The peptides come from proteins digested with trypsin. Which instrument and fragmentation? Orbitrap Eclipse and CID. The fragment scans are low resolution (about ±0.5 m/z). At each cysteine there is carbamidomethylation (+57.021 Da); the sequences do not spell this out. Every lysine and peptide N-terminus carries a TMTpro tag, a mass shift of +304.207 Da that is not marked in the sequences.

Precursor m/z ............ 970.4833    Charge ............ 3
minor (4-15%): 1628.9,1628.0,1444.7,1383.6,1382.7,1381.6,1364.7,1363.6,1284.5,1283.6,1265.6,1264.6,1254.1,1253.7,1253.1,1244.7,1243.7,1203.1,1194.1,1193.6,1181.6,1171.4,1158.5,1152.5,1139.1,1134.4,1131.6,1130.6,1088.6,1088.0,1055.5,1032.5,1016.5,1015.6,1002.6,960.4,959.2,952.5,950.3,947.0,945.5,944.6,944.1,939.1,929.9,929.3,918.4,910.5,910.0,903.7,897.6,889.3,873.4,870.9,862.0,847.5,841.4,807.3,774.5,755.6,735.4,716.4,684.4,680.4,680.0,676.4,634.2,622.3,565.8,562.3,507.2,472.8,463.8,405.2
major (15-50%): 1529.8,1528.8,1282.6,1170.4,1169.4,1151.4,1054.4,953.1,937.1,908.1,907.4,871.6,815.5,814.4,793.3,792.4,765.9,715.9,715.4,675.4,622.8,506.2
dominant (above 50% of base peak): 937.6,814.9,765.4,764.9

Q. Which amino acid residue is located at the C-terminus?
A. Arginine, i.e. R.

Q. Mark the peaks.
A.
405.2,y3
506.2,y4
634.2,y5
735.4,y6
792.4,y7
907.4,y8
1054.4,y9
1169.4,y10
1282.6,y11
1381.6,y12
562.3,b3
675.4,b4
873.4,b6
944.6,b7
1015.6,b8
1130.6,b9
1243.7,b10
715.4,b12^2
1528.8,b13
764.9,b13^2
1628.0,b14
814.9,b14^2
870.9,b15^2
1088.0,b19^2
1139.1,b20^2
1253.1,b22^2
889.3,y8-H2O
1151.4,y10-H2O
1264.6,y11-H2O
1265.6,y11-NH3
1363.6,y12-H2O
862.0,b15-H2O^2
1193.6,b21-H2O^2
507.2,y4 isotope
676.4,b4 isotope
793.3,y7 isotope
945.5,b7 isotope
1016.5,b8 isotope
1055.5,y9 isotope
1131.6,b9 isotope
1283.6,y11 isotope
1364.7,y12-H2O isotope
1382.7,y12 isotope
1529.8,b13 isotope
1628.9,b14 isotope

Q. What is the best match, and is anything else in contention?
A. ADALPTAADIDAVVLDFDGTQTDDR [0.99]

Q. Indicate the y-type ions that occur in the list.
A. y3, y4, y5, y6, y7, y8, y9, y10, y11 and y12.

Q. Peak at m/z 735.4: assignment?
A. Assignment for m/z 735.4: y6, i.e. the last 6 residues (TQTDDR), charge 1+.